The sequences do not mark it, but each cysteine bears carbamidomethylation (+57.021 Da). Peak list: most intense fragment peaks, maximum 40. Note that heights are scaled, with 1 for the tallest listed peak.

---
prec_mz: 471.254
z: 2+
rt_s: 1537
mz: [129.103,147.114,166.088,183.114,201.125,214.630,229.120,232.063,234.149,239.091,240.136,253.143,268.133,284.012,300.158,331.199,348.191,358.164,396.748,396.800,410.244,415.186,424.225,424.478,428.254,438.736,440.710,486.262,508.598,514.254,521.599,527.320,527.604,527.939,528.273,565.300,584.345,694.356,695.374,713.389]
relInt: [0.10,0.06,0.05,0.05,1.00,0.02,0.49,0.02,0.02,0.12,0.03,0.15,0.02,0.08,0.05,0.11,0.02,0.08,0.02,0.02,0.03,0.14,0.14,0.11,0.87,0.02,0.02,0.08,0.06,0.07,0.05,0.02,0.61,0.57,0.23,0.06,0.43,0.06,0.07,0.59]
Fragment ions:
* 147.114 = y1 +K
* 234.149 = y2 +S
* 331.199 = y3 +P
* 428.254 = y4 +P
* 214.630 = y4^2
* 527.320 = y5 +V
* 584.345 = y6 +G
* 713.389 = y7 +E
* 229.120 = b2 +DL
* 358.164 = b3 +E
* 415.186 = b4 +G
* 514.254 = b5 +V
* 129.103 = y1-H2O
* 410.244 = y4-H2O
* 695.374 = y7-H2O
* 348.191 = y7-H2O^2
* 201.125 = a2
* 486.262 = a5
* 300.158 = int LEG
Rank 1: DLEGVPPSK
Estimated confidence: secure
Calculated mass: 940.4866 Da
Bond coverage: 7 of 8
Species: Homo sapiens
Order not fixed by the main ion series: D1-L2

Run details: Biological source: Homo sapiens. The spectra were recorded with HCD fragmentation.